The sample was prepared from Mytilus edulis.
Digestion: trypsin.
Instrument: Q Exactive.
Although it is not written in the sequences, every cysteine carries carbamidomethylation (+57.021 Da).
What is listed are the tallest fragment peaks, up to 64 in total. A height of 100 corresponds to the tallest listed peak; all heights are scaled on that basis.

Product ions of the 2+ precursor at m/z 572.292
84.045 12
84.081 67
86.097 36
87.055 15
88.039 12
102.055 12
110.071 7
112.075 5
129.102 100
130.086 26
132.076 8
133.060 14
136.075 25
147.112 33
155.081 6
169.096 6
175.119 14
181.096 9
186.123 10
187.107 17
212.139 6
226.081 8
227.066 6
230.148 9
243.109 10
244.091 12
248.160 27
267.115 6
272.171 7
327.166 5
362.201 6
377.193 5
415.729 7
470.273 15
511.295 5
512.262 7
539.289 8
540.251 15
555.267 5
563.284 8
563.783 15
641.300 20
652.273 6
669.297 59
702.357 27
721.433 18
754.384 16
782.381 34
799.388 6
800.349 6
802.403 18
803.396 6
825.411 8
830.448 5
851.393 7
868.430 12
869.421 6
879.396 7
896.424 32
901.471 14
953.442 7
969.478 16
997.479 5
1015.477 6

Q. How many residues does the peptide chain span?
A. Residues: 9.

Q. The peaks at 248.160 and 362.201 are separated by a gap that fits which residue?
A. The two peaks differ by 114.041; this matches asparagine (N), residue mass 114.043.

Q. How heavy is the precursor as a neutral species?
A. 1142.569 Da, from (m/z − 1.00728) × 2.

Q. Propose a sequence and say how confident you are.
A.
#1 RGYYELNTK - firm, 99%

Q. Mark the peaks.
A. imm E-H2O = 84.045, imm K-NH3 = 84.081, imm L/I = 86.097, imm N = 87.055, imm E = 102.055, y1-H2O = 129.102, y1-NH3 = 130.086, imm Y = 136.075, y1 = 147.112, y2-H2O = 230.148, y2 = 248.160, y3 = 362.201, b3 = 377.193, a4 = 512.262, b4 = 540.251, parent-H2O++ = 563.284, parent-NH3++ = 563.783, a5 = 641.300, b5-NH3 = 652.273, b5 = 669.297, a6 = 754.384, b6 = 782.381, a7 = 868.430, b7-NH3 = 879.396, b7 = 896.424, a8 = 969.478, b8 = 997.479

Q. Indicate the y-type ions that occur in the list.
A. y1, y2 and y3.

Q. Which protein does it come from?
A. ABC-type glutathione-S-conjugate transporter (MEDL_58074, A0A8S3UR05), residues 107 to 115.